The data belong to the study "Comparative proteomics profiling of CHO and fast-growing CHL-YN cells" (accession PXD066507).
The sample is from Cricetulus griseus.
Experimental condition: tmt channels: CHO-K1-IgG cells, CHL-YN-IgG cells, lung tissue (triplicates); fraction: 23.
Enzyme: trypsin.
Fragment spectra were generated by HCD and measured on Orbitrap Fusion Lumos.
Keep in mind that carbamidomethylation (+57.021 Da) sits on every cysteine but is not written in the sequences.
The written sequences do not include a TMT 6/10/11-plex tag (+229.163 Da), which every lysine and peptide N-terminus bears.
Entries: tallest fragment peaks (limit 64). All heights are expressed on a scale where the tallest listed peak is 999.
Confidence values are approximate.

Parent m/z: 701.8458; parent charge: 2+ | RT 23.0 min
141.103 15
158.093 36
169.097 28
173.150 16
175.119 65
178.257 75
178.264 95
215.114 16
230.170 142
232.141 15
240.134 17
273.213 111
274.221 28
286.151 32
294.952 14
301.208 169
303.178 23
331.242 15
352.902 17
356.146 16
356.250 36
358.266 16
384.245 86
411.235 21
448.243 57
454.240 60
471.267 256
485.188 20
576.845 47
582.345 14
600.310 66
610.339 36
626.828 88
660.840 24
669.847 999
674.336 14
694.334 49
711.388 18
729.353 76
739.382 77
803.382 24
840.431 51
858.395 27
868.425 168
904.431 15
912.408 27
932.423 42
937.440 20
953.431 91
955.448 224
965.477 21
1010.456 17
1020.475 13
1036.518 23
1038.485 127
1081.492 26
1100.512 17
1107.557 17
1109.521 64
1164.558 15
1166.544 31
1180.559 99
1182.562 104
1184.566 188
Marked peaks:
175.119	y1 +R
232.141	y2 +G
303.178	y3 +A
471.267	y5 +PA
600.310	y6 +E
729.353	y7 +E
858.395	y8 +E
955.448	y9 +P
301.208	b1 +A
448.243	b2 +M[Oxidation]
674.336	b4 +PE
803.382	b5 +E
932.423	b6 +E
1100.512	b8 +PA
158.093	y1-NH3
215.114	y2-NH3
286.151	y3-NH3
454.240	y5-NH3
937.440	y9-H2O
1038.485	y10-CH4SO
384.245	b2-CH4SO
610.339	b4-CH4SO
739.382	b5-CH4SO
868.425	b6-CH4SO
965.477	b7-CH4SO
1036.518	b8-CH4SO
1107.557	b9-CH4SO
273.213	a1
904.431	a6
669.847	precursor-CH4SO^2
240.134	PAA internal
356.146	PEE internal
485.188	PEEE internal
230.170	whole tag
First choice: AM[Oxidation]PEEEPAAGR
How sure: high
PTMs: oxidation on M2 | Share of listed intensity explained: 70% | Cleavages seen: 9 of 10 | Measured neutral mass: 1401.677 Da